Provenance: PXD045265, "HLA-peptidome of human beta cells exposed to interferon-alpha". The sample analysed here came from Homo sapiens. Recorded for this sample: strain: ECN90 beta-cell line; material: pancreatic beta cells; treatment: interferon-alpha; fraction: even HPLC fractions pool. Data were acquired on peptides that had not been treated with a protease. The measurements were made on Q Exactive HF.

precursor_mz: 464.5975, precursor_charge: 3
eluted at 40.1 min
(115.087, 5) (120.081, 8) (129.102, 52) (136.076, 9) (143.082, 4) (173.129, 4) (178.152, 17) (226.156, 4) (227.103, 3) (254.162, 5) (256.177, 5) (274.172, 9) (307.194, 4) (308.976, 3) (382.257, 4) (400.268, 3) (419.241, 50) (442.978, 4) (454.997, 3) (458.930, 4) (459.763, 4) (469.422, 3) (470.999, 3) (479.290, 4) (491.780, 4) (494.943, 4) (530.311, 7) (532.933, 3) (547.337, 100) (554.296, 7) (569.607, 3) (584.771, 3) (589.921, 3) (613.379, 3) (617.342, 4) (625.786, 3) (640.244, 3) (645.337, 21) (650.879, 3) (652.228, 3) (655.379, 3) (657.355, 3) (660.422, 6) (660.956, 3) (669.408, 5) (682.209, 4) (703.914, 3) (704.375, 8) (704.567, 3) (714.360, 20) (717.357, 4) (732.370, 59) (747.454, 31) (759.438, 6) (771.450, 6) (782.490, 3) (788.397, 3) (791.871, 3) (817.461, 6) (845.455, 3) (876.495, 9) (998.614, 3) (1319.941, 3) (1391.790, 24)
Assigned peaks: 547.34 is y4+, 274.17 is y4++, 660.42 is y5+ +I, 747.45 is y6+ +S, 876.50 is y7+ +E, 256.18 is b2+ +RV, 419.24 is b3+ +Y, 645.34 is b5+ +PE, 732.37 is b6+ +S, 845.46 is b7+ +I, 530.31 is y4-NH3+, 120.08 is b2-NH3++, 714.36 is b6-H2O+, 617.34 is a5+, 704.38 is a6+, 817.46 is a7+, 1391.79 is precursor+, 227.10 is internal PE, 254.16 is internal PR, 382.26 is internal PRK, 136.08 is immonium Y
Potential peptides:
1. RVYPESIPRKF, high, 99%
Modified residues: none; Chemical formula: C65H102N18O16; Monoisotopic mass: 1390.7721 Da; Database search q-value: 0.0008; Protein match: RPA-related protein RADX (RADX, Q6NSI4); Residues: 700-710; Species: Homo sapiens; Precursor neutral mass: 1390.771 Da; Order taken from the database: R1-V2, P8-F11